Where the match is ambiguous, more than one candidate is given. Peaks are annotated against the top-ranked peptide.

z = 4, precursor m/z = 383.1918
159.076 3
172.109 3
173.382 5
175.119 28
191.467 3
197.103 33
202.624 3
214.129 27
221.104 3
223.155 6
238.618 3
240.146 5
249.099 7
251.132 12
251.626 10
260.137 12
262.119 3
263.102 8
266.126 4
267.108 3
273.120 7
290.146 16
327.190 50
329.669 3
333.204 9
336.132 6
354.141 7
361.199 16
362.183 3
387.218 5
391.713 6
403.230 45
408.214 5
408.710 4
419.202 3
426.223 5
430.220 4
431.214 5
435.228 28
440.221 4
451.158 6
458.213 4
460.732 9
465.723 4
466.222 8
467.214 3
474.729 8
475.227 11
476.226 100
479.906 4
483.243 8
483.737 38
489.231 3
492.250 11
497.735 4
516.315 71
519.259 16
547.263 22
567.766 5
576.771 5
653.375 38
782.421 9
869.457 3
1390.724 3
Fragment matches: 175.12 y1, 197.10 b2-NH3, 214.13 b2, 238.62 b4++, 249.10 int EH-H2O, 263.10 int FD, 267.11 int EH, 273.12 y2-NH3, 290.15 y2, 327.19 y5++, 333.20 a3, 336.13 int SEH-H2O, 354.14 int SEH, 361.20 b3, 391.71 y6++, 403.23 y3, 419.20 int RFD, 426.22 y7-H2O++, 435.23 y7++, 458.21 b4-H2O, 476.23 b4, 483.24 y8-H2O++, 483.74 y8-NH3++, 492.25 y8++, 516.32 y4, 519.26 y9-NH3++, 547.26 b5, 576.77 y10-NH3++, 653.38 y5, 782.42 y6, 869.46 y7
Top candidate: GRFDANSEHLLDR [very high]
Modifications: none
Chemical formula: C64H100N22O22
Mass error: -0.1 ppm
Backbone bonds with an ion: 11 of 12
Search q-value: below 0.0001
Organism: Ferrimicrobium acidiphilum

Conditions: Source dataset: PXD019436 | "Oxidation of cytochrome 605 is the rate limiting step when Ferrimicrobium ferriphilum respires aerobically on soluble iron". Derived from Ferrimicrobium acidiphilum DSM 19497. The sample: strain: DSM 19497; material: cells. Proteins were cut into peptides with trypsin. Acquired on Orbitrap Fusion with HCD.